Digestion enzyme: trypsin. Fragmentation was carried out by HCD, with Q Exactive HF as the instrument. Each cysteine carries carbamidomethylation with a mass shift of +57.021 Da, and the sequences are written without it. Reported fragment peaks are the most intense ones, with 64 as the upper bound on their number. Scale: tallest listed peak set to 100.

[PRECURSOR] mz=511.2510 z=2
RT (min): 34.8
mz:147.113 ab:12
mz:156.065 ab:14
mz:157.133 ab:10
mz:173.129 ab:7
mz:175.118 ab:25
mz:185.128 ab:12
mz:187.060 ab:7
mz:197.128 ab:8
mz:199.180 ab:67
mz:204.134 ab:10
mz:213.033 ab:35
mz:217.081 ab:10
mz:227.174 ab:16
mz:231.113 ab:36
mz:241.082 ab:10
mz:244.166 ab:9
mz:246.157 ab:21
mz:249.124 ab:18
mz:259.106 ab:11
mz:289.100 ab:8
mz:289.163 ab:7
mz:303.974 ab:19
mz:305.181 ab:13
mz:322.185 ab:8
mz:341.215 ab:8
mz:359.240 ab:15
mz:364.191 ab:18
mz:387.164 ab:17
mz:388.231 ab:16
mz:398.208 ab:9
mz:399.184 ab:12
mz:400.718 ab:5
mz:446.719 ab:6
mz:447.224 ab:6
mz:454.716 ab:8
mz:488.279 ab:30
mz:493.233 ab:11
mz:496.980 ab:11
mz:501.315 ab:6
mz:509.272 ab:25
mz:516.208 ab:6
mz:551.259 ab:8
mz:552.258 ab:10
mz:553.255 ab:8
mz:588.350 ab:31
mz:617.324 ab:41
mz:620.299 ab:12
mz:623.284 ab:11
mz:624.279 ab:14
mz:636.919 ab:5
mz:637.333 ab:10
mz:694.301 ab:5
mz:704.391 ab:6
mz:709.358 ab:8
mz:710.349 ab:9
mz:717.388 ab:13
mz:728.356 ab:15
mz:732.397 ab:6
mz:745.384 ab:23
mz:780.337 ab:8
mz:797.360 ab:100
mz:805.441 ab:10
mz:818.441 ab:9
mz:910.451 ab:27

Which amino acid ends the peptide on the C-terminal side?
R = arginine.

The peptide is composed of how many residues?
8 residues.

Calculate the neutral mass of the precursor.
In daltons, 1020.487, from (m/z − 1.00728) × 2.

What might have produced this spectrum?
EFQEEIAR (99%)

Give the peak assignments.
y1 175.118; y2 246.157; a2 249.124; b2-H2O 259.106; y3 359.240; y6-H2O 2+ 364.191; b3-H2O 387.164; y4 488.279; b4-H2O 516.208; y5 617.324; y6-NH3 728.356; y6 745.384